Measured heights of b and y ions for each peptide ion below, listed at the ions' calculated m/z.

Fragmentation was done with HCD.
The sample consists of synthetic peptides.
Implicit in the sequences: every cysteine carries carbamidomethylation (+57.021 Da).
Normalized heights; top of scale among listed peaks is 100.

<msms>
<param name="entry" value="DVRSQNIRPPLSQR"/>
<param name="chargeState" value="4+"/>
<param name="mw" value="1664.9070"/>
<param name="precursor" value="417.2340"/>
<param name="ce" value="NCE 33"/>
<peakList>
  <Peak mz="175.119" height="27" annotation="y1"/>
  <Peak mz="186.106" height="3" annotation="b3^2+"/>
  <Peak mz="195.608" height="2" annotation="y3^2+"/>
  <Peak mz="215.103" height="8" annotation="b2"/>
  <Peak mz="293.651" height="1" annotation="b5^2+"/>
  <Peak mz="300.677" height="2" annotation="y5^2+"/>
  <Peak mz="303.178" height="12" annotation="y2"/>
  <Peak mz="323.846" height="19" annotation="b8^3+"/>
  <Peak mz="349.203" height="11" annotation="y6^2+"/>
  <Peak mz="350.672" height="2" annotation="b6^2+"/>
  <Peak mz="356.197" height="5" annotation="b9^3+"/>
  <Peak mz="371.204" height="7" annotation="b3"/>
  <Peak mz="390.210" height="100" annotation="y3"/>
  <Peak mz="427.254" height="29" annotation="y7^2+"/>
  <Peak mz="455.253" height="4" annotation="b12^3+"/>
  <Peak mz="458.236" height="6" annotation="b4"/>
  <Peak mz="483.796" height="32" annotation="y8^2+"/>
  <Peak mz="484.611" height="81" annotation="y12^3+"/>
  <Peak mz="485.265" height="83" annotation="b8^2+"/>
  <Peak mz="503.294" height="11" annotation="y4"/>
  <Peak mz="517.634" height="11" annotation="y13^3+"/>
  <Peak mz="533.791" height="21" annotation="b9^2+"/>
  <Peak mz="540.817" height="44" annotation="y9^2+"/>
  <Peak mz="582.318" height="2" annotation="b10^2+"/>
  <Peak mz="586.294" height="10" annotation="b5"/>
  <Peak mz="600.346" height="8" annotation="y5"/>
  <Peak mz="604.847" height="2" annotation="y10^2+"/>
  <Peak mz="638.860" height="3" annotation="b11^2+"/>
  <Peak mz="648.363" height="19" annotation="y11^2+"/>
  <Peak mz="697.399" height="25" annotation="y6"/>
  <Peak mz="700.337" height="12" annotation="b6"/>
</peakList>
</msms>

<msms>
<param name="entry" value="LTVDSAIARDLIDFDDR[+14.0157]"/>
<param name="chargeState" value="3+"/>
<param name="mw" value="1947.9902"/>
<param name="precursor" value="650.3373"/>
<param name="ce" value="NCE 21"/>
<peakList>
  <Peak mz="215.139" height="26" annotation="b2"/>
  <Peak mz="304.162" height="3" annotation="y2"/>
  <Peak mz="397.688" height="2" annotation="y6^2+"/>
  <Peak mz="419.188" height="2" annotation="y3"/>
  <Peak mz="429.234" height="5" annotation="b4"/>
  <Peak mz="464.267" height="1" annotation="b9^2+"/>
  <Peak mz="516.266" height="1" annotation="b5"/>
  <Peak mz="521.780" height="6" annotation="b10^2+"/>
  <Peak mz="566.257" height="6" annotation="y4"/>
  <Peak mz="578.322" height="13" annotation="b11^2+"/>
  <Peak mz="587.304" height="2" annotation="b6"/>
  <Peak mz="589.794" height="4" annotation="y9^2+"/>
  <Peak mz="625.312" height="13" annotation="y10^2+"/>
  <Peak mz="634.864" height="10" annotation="b12^2+"/>
  <Peak mz="681.284" height="22" annotation="y5"/>
  <Peak mz="681.854" height="13" annotation="y11^2+"/>
  <Peak mz="692.378" height="6" annotation="b13^2+"/>
  <Peak mz="700.388" height="2" annotation="b7"/>
  <Peak mz="717.373" height="8" annotation="y12^2+"/>
  <Peak mz="760.889" height="19" annotation="y13^2+"/>
  <Peak mz="794.368" height="11" annotation="y6"/>
  <Peak mz="818.402" height="43" annotation="y14^2+"/>
  <Peak mz="823.425" height="2" annotation="b15^2+"/>
  <Peak mz="867.936" height="100" annotation="y15^2+"/>
  <Peak mz="918.460" height="23" annotation="y16^2+"/>
  <Peak mz="1042.553" height="3" annotation="b10"/>
  <Peak mz="1155.637" height="5" annotation="b11"/>
</peakList>
</msms>

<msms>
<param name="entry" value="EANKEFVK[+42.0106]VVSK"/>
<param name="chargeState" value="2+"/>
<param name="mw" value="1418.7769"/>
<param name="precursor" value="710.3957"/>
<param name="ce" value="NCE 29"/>
<peakList>
  <Peak mz="147.113" height="46" annotation="y1"/>
  <Peak mz="201.087" height="5" annotation="b2"/>
  <Peak mz="234.145" height="100" annotation="y2"/>
  <Peak mz="315.130" height="5" annotation="b3"/>
  <Peak mz="333.213" height="55" annotation="y3"/>
  <Peak mz="432.282" height="37" annotation="y4"/>
  <Peak mz="443.225" height="6" annotation="b4"/>
  <Peak mz="494.759" height="33" annotation="b8^2+"/>
  <Peak mz="553.334" height="18" annotation="y9^2+"/>
  <Peak mz="572.267" height="21" annotation="b5"/>
  <Peak mz="602.387" height="35" annotation="y5"/>
  <Peak mz="610.356" height="32" annotation="y10^2+"/>
  <Peak mz="645.874" height="17" annotation="y11^2+"/>
  <Peak mz="719.336" height="7" annotation="b6"/>
  <Peak mz="818.404" height="19" annotation="b7"/>
  <Peak mz="848.524" height="61" annotation="y7"/>
  <Peak mz="977.567" height="75" annotation="y8"/>
  <Peak mz="988.510" height="26" annotation="b8"/>
  <Peak mz="1087.578" height="32" annotation="b9"/>
  <Peak mz="1105.662" height="20" annotation="y9"/>
  <Peak mz="1186.647" height="22" annotation="b10"/>
  <Peak mz="1219.704" height="7" annotation="y10"/>
  <Peak mz="1273.679" height="6" annotation="b11"/>
</peakList>
</msms>

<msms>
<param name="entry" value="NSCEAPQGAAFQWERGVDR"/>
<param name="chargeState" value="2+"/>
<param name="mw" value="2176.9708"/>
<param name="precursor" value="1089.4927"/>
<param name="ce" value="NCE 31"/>
<peakList>
  <Peak mz="175.119" height="100" annotation="y1"/>
  <Peak mz="446.236" height="11" annotation="y4"/>
  <Peak mz="491.155" height="11" annotation="b4"/>
  <Peak mz="602.337" height="11" annotation="y5"/>
  <Peak mz="808.900" height="22" annotation="y14^2+"/>
  <Peak mz="844.419" height="44" annotation="y15^2+"/>
</peakList>
</msms>

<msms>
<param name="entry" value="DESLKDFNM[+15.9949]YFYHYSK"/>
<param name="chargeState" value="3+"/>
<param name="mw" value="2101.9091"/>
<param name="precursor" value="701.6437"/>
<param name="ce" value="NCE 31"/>
<peakList>
  <Peak mz="147.113" height="17" annotation="y1"/>
  <Peak mz="234.145" height="39" annotation="y2"/>
  <Peak mz="245.077" height="87" annotation="b2"/>
  <Peak mz="267.637" height="2" annotation="y4^2+"/>
  <Peak mz="332.109" height="37" annotation="b3"/>
  <Peak mz="349.169" height="4" annotation="y5^2+"/>
  <Peak mz="397.208" height="64" annotation="y3"/>
  <Peak mz="422.703" height="11" annotation="y6^2+"/>
  <Peak mz="445.193" height="4" annotation="b4"/>
  <Peak mz="475.217" height="14" annotation="b8^2+"/>
  <Peak mz="504.235" height="7" annotation="y7^2+"/>
  <Peak mz="534.267" height="61" annotation="y4"/>
  <Peak mz="548.734" height="27" annotation="b9^2+"/>
  <Peak mz="573.288" height="8" annotation="b5"/>
  <Peak mz="577.752" height="10" annotation="y8^2+"/>
  <Peak mz="688.315" height="23" annotation="b6"/>
  <Peak mz="697.330" height="90" annotation="y5"/>
  <Peak mz="708.308" height="4" annotation="y10^2+"/>
  <Peak mz="765.822" height="15" annotation="y11^2+"/>
  <Peak mz="829.869" height="37" annotation="y12^2+"/>
  <Peak mz="835.383" height="25" annotation="b7"/>
  <Peak mz="844.399" height="100" annotation="y6"/>
  <Peak mz="853.861" height="4" annotation="b13^2+"/>
  <Peak mz="886.411" height="16" annotation="y13^2+"/>
  <Peak mz="929.927" height="43" annotation="y14^2+"/>
  <Peak mz="949.426" height="48" annotation="b8"/>
  <Peak mz="1007.462" height="65" annotation="y7"/>
  <Peak mz="1096.462" height="17" annotation="b9"/>
  <Peak mz="1154.498" height="9" annotation="y8"/>
  <Peak mz="1259.525" height="7" annotation="b10"/>
  <Peak mz="1268.541" height="3" annotation="y9"/>
  <Peak mz="1530.636" height="3" annotation="y11"/>
</peakList>
</msms>

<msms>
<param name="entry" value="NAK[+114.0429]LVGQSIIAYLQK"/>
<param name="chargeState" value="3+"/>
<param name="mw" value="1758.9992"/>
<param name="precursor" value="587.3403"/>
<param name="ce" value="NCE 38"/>
<peakList>
  <Peak mz="147.113" height="12" annotation="y1"/>
  <Peak mz="186.087" height="31" annotation="b2"/>
  <Peak mz="275.171" height="32" annotation="y2"/>
  <Peak mz="349.203" height="6" annotation="b6^2+"/>
  <Peak mz="388.255" height="38" annotation="y3"/>
  <Peak mz="428.225" height="24" annotation="b3"/>
  <Peak mz="456.749" height="2" annotation="b8^2+"/>
  <Peak mz="541.309" height="18" annotation="b4"/>
  <Peak mz="551.319" height="47" annotation="y4"/>
  <Peak mz="622.356" height="91" annotation="y5"/>
  <Peak mz="640.378" height="28" annotation="b5"/>
  <Peak mz="697.399" height="8" annotation="b6"/>
  <Peak mz="735.440" height="100" annotation="y6"/>
  <Peak mz="807.454" height="2" annotation="b14^2+"/>
  <Peak mz="825.458" height="5" annotation="b7"/>
  <Peak mz="848.524" height="16" annotation="y7"/>
  <Peak mz="912.490" height="16" annotation="b8"/>
  <Peak mz="935.556" height="23" annotation="y8"/>
  <Peak mz="1025.574" height="4" annotation="b9"/>
  <Peak mz="1120.636" height="8" annotation="y10"/>
  <Peak mz="1219.704" height="3" annotation="y11"/>
</peakList>
</msms>

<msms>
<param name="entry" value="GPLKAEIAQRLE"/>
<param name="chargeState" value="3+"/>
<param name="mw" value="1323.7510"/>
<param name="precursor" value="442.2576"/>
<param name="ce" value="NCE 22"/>
<peakList>
  <Peak mz="148.060" height="8" annotation="y1"/>
  <Peak mz="155.081" height="10" annotation="b2"/>
  <Peak mz="261.145" height="4" annotation="y2"/>
  <Peak mz="268.166" height="3" annotation="b3"/>
  <Peak mz="273.156" height="6" annotation="y4^2+"/>
  <Peak mz="298.674" height="8" annotation="b6^2+"/>
  <Peak mz="308.674" height="31" annotation="y5^2+"/>
  <Peak mz="355.216" height="14" annotation="b7^2+"/>
  <Peak mz="365.216" height="7" annotation="y6^2+"/>
  <Peak mz="390.734" height="13" annotation="b8^2+"/>
  <Peak mz="396.261" height="4" annotation="b4"/>
  <Peak mz="417.246" height="22" annotation="y3"/>
  <Peak mz="454.764" height="2" annotation="b9^2+"/>
  <Peak mz="467.298" height="3" annotation="b5"/>
  <Peak mz="529.304" height="14" annotation="y9^2+"/>
  <Peak mz="532.814" height="13" annotation="b10^2+"/>
  <Peak mz="545.304" height="100" annotation="y4"/>
  <Peak mz="585.846" height="56" annotation="y10^2+"/>
  <Peak mz="589.356" height="14" annotation="b11^2+"/>
  <Peak mz="596.340" height="67" annotation="b6"/>
  <Peak mz="616.341" height="89" annotation="y5"/>
  <Peak mz="634.372" height="2" annotation="y11^2+"/>
  <Peak mz="709.424" height="41" annotation="b7"/>
  <Peak mz="729.425" height="6" annotation="y6"/>
  <Peak mz="780.461" height="5" annotation="b8"/>
  <Peak mz="929.505" height="2" annotation="y8"/>
</peakList>
</msms>

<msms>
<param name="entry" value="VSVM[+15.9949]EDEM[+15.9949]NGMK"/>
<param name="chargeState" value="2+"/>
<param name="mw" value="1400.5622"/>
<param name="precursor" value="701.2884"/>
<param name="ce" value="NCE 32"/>
<peakList>
  <Peak mz="147.113" height="22" annotation="y1"/>
  <Peak mz="187.108" height="65" annotation="b2"/>
  <Peak mz="278.153" height="9" annotation="y2"/>
  <Peak mz="286.176" height="10" annotation="b3"/>
  <Peak mz="335.175" height="16" annotation="y3"/>
  <Peak mz="433.212" height="11" annotation="b4"/>
  <Peak mz="449.218" height="17" annotation="y4"/>
  <Peak mz="558.704" height="67" annotation="y9^2+"/>
  <Peak mz="596.253" height="16" annotation="y5"/>
  <Peak mz="608.238" height="16" annotation="y10^2+"/>
  <Peak mz="651.754" height="5" annotation="y11^2+"/>
  <Peak mz="725.296" height="26" annotation="y6"/>
  <Peak mz="840.323" height="55" annotation="y7"/>
  <Peak mz="969.365" height="100" annotation="y8"/>
  <Peak mz="1116.401" height="57" annotation="y9"/>
  <Peak mz="1215.469" height="13" annotation="y10"/>
  <Peak mz="1302.501" height="10" annotation="y11"/>
</peakList>
</msms>